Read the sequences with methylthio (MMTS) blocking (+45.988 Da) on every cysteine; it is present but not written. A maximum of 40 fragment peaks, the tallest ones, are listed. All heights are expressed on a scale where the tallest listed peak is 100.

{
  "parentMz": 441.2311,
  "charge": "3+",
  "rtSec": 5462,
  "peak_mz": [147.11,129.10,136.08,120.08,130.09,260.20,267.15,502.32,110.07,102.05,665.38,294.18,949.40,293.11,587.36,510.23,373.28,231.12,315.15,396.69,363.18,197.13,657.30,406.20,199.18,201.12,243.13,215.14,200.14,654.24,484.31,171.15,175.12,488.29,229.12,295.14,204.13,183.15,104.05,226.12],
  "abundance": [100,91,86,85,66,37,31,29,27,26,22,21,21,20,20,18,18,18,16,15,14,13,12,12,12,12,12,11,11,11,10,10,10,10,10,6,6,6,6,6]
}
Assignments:
y(1): 147.11
y(2): 260.20
y(3): 373.28
y(4): 502.32
y(5): 665.38
b(4): 510.23
b(5): 657.30
b(7): 949.40
y(1)-18: 129.10
y(1)-17: 130.09
y(4)-18: 484.31
b(2)-18: 226.12
b(3)-18: 363.18
internal EI-28: 215.14
internal EI: 243.13
internal YE: 293.11
internal YEI: 406.20
imm(E): 102.05
imm(H): 110.07
imm(F): 120.08
imm(Y): 136.08
Top hit: DKHEFYEILK
P(correct): 99%
Bond coverage: 6 of 9; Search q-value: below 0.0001; From protein: Protein HLJ1 (HLJ1, P48353); Protein positions: 18-27; Precursor neutral mass: 1320.671 Da; Residues the ladder does not order: D1-E4

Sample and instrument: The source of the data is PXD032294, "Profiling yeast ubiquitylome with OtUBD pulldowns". Biological source: Saccharomyces cerevisiae. Recorded for this sample: material: whole cell lysate, affinity pulldown eluate; medium: YPD; time: mid-exponential phase. Protease used: trypsin. These spectra were measured on Q Exactive.